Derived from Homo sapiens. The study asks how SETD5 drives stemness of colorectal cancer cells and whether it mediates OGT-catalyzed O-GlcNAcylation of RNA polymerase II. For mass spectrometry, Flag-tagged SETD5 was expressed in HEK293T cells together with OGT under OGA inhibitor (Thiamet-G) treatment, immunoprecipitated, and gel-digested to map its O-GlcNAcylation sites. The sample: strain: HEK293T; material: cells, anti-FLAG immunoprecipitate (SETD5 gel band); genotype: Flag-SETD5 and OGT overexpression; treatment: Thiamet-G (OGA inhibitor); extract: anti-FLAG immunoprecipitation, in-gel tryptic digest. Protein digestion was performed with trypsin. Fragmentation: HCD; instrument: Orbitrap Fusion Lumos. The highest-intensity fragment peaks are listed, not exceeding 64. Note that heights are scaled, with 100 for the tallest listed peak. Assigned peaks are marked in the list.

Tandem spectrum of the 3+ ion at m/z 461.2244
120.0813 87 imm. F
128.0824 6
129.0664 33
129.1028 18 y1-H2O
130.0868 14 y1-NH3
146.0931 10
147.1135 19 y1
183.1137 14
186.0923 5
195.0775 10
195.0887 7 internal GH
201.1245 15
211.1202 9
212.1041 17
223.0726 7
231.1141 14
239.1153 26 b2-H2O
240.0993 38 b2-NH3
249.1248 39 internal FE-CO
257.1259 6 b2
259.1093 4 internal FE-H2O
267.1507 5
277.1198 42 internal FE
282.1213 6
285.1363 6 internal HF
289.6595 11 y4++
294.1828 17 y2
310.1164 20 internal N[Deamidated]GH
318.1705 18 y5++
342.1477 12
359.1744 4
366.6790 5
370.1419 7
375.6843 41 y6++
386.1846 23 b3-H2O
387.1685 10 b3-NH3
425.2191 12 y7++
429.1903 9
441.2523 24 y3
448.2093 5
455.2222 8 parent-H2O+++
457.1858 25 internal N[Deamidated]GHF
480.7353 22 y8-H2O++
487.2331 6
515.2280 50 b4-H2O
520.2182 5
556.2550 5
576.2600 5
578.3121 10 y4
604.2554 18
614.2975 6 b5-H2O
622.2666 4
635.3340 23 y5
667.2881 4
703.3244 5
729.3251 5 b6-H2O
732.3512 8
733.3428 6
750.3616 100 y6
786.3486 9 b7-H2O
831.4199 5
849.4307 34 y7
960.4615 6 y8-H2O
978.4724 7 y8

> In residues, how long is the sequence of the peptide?
It has 11 residues.

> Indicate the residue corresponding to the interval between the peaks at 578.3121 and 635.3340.
The gap comes to 57.0219. The residue that fits is glycine (G), residue mass 57.0215.

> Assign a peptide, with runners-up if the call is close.
QQFEVN[Deamidated]GHFFK (99%)

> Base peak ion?
The signal at m/z 750.3616 is annotated y6: the last 6 residues (NGHFFK), charge 1+.

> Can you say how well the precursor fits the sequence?
The calculated m/z comes out at 461.2227, for an error of +3.7 ppm.